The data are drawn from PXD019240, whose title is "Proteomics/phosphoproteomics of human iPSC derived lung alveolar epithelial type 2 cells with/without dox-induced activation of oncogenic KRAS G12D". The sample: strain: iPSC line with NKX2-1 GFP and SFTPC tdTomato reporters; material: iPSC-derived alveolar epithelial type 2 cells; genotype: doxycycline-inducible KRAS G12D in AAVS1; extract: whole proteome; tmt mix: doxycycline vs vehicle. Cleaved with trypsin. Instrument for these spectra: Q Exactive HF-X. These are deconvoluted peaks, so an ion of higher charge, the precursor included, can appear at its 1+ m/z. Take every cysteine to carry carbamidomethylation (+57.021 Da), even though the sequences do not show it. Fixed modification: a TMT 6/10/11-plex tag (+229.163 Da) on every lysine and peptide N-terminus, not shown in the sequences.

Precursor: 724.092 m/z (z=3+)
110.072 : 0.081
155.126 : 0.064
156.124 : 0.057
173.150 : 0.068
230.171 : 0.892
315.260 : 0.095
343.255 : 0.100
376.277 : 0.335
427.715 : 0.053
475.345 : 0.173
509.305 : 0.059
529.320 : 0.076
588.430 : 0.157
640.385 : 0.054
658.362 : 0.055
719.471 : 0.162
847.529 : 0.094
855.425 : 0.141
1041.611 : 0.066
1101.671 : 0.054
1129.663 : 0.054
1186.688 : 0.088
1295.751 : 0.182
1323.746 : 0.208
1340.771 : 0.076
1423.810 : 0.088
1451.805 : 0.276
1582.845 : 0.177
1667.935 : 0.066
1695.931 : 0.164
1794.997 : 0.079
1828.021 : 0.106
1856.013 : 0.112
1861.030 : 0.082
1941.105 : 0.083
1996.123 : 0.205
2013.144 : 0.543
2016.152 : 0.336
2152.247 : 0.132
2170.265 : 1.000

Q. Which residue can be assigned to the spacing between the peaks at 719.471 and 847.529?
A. The spacing of 128.058 matches glutamine (Q), whose residue mass is 128.059.

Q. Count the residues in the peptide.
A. 13 amino acid residues.

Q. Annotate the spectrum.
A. 376.277: y1, 475.345: y2, 588.430: y3, 719.471: y4, 847.529: y5, 1041.611: y7, 1828.021: y12, 343.255: b1, 529.320: b3, 658.362: b4, 1129.663: b6, 1186.688: b7, 1323.746: b8, 1451.805: b9, 1582.845: b10, 1695.931: b11, 1794.997: b12, 315.260: a1, 1101.671: a6, 1295.751: a8, 1423.810: a9, 1667.935: a11, 2170.265: prec, 110.072: H immonium, 230.171: intact tag

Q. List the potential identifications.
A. LGEENKGHQMLVK
Match probability: 99%

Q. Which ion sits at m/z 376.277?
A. m/z 376.277 is assigned as y1, that is, the last residue (K), charge 1+.

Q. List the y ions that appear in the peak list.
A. y1, y2, y3, y4, y5, y7 and y12.

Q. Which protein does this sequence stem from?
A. Calcium homeostasis endoplasmic reticulum protein (CHERP, Q8IWX8), residues 839 to 851.

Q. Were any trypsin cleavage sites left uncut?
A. Cleavage did not occur after K6; the total is 1.